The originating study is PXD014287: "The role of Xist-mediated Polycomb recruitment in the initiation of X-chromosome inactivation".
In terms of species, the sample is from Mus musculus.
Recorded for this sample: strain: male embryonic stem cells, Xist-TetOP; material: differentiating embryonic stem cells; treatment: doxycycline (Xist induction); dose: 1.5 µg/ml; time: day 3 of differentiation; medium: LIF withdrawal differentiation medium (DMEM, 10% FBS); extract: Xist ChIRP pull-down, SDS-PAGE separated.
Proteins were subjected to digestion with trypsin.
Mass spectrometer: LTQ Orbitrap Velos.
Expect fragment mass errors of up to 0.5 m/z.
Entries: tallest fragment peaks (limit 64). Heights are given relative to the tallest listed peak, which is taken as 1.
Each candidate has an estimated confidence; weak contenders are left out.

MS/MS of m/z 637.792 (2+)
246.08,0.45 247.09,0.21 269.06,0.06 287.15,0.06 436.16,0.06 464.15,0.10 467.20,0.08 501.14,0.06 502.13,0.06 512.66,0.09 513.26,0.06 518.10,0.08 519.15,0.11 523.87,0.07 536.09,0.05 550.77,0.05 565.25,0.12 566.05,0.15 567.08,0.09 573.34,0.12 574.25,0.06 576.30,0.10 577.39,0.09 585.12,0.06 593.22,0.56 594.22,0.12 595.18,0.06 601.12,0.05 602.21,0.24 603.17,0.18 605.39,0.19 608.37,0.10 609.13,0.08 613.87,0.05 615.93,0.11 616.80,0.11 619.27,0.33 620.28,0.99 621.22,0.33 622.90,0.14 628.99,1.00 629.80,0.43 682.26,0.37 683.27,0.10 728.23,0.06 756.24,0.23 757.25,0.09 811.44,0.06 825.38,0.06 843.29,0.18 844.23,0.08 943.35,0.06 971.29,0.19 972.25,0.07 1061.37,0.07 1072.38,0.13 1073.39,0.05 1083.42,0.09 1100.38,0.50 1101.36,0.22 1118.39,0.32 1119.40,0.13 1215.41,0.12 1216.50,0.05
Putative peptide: RGSYEYSQER
Estimated probability: 99%
Modifications: none
Calculated mass: 1273.5687 Da
Backbone bonds with an ion: 8 of 9
From protein: Msx2-interacting protein (Spen, Q62504)
Location: 645-654
Matched peaks: precursor-H2O++ (628.99) | b5 (593.22) | b9 (1100.38) | y5 (682.26) | y9 (1118.39) | b6 (756.24) | b8 (971.29) | b7 (843.29) | y9 isotope (1119.40) | a9 (1072.38) | b5 isotope (594.22) | a5 (565.25) | y4 (519.15) | b4 (464.15) | y5 isotope (683.27) | b9-NH3 (1083.42) | b6 isotope (757.25) | b7 isotope (844.23) | y8 (1061.37) | b8 isotope (972.25) | y4-NH3 (502.13) | y2-NH3 (287.15) | a6 (728.23) | a4 (436.16) | y4-H2O (501.14) | b7-H2O (825.38) | a8 (943.35)